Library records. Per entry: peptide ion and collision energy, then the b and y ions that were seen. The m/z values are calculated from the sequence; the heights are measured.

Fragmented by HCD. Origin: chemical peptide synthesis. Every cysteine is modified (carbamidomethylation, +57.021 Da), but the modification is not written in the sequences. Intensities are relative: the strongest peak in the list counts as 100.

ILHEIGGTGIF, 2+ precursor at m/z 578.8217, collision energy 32
166.09, 100% [y(1)]
227.18, 3% [b(2)]
279.17, 9% [y(2)]
364.23, 26% [b(3)]
439.74, 4% [b(9)++]
493.28, 52% [b(4)]
606.36, 37% [b(5)]
663.38, 18% [b(6)]
720.40, 13% [b(7)]
821.45, 15% [b(8)]
878.47, 96% [b(9)]
991.56, 14% [b(10)]

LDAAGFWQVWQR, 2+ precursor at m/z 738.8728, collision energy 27
175.12, 20% [y(1)]
229.12, 45% [b(2)]
300.16, 70% [b(3)]
303.18, 25% [y(2)]
371.19, 14% [b(4)]
428.21, 10% [b(5)]
451.74, 4% [y(6)++]
489.26, 65% [y(3)]
525.27, 3% [y(7)++]
553.78, 2% [y(8)++]
575.28, 17% [b(6)]
588.33, 40% [y(4)]
624.82, 8% [y(10)++]
716.38, 59% [y(5)]
761.36, 9% [b(7)]
889.42, 5% [b(8)]
902.46, 100% [y(6)]
988.49, 7% [b(9)]
1049.53, 33% [y(7)]
1106.55, 94% [y(8)]
1174.57, 2% [b(10)]
1177.59, 27% [y(9)]
1248.63, 13% [y(10)]
1302.63, 1% [b(11)]
1363.65, 6% [y(11)]

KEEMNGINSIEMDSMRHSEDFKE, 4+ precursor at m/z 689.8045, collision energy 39
148.06, 61% [y(1)]
258.14, 17% [b(2)]
276.16, 70% [y(2)]
316.64, 9% [b(5)++]
345.15, 13% [b(6)++]
387.19, 26% [b(3)]
423.22, 30% [y(3)]
502.23, 9% [b(9)++]
518.23, 26% [b(4)]
538.25, 4% [y(4)]
632.27, 9% [b(5)]
633.28, 9% [y(10)++]
689.29, 100% [b(6)]
690.80, 9% [y(11)++]
740.32, 4% [b(19)+++]
756.32, 22% [y(12)++]
802.38, 35% [b(7)]
820.84, 17% [y(13)++]
891.38, 9% [y(7)]
916.42, 13% [b(8)]
1003.45, 13% [b(9)]
1265.56, 4% [y(10)]

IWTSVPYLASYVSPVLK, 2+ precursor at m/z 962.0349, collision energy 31
260.20, 8% [y(2)]
300.17, 51% [b(2)]
401.22, 12% [b(3)]
456.32, 25% [y(4)]
488.25, 5% [b(4)]
543.35, 26% [y(5)]
587.32, 5% [b(5)]
642.42, 10% [y(6)]
805.48, 6% [y(7)]
892.51, 13% [y(8)]
963.55, 14% [y(9)]
1076.64, 2% [y(10)]
1239.70, 4% [y(11)]
1336.75, 100% [y(12)]
1522.85, 2% [y(14)]
1623.90, 5% [y(15)]

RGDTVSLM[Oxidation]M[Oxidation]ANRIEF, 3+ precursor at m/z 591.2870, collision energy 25
166.09, 58% [y(1)]
265.14, 1% [b(5)++]
295.13, 10% [y(2)]
308.66, 4% [b(6)++]
329.16, 2% [b(3)]
365.20, 6% [b(7)++]
408.21, 3% [y(3)]
430.20, 8% [b(4)]
438.72, 36% [b(8)++]
448.72, 5% [y(7)++]
512.23, 15% [b(9)++]
522.24, 22% [y(8)++]
529.27, 23% [b(5)]
547.75, 4% [b(10)++]
564.31, 10% [y(4)]
578.78, 8% [y(9)++]
604.77, 2% [b(11)++]
616.30, 34% [b(6)]
622.29, 2% [y(10)++]
678.36, 23% [y(5)]
682.82, 38% [b(12)++]
729.39, 44% [b(7)]
739.37, 72% [b(13)++]
749.39, 23% [y(6)]
803.89, 100% [b(14)++]
876.42, 13% [b(8)]
896.43, 28% [y(7)]
1043.46, 11% [y(8)]